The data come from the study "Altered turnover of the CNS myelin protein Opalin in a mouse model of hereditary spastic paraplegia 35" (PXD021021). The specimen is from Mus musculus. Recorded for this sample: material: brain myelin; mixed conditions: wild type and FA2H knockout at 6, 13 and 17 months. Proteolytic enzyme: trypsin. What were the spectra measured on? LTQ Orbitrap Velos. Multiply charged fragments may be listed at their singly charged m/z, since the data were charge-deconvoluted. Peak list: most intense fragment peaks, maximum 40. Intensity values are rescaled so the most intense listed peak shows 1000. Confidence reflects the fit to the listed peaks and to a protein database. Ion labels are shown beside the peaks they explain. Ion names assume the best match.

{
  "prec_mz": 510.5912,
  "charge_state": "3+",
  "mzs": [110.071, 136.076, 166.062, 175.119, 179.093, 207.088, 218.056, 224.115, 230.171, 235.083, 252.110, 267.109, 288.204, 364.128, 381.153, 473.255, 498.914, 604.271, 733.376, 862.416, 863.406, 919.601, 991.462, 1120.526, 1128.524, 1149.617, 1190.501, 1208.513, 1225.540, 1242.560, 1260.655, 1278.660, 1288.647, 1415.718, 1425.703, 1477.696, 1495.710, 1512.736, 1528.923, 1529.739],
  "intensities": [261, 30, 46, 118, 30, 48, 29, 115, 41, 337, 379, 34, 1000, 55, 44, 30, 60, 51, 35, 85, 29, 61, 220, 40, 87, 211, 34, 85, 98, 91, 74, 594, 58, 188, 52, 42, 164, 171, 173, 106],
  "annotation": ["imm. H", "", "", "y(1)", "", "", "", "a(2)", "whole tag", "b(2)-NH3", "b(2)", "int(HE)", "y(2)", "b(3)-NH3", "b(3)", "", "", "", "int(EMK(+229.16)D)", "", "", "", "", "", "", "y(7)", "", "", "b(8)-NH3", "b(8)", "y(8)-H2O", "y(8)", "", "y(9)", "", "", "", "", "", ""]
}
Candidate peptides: {"NHEEEMK(+229.16)DLR": "very strong, 99%"}
Molecular formula: C60[13C]4H105N18[15N]O22S
Calculated mass: 1528.7507 Da
Share of listed intensity explained: 68%
From protein: Keratin, type I cytoskeletal 10 (KRT10, P13645)
Residues: 286-295
Measured neutral mass: 1528.752 Da
Residues whose order the peaks leave open: E4-D8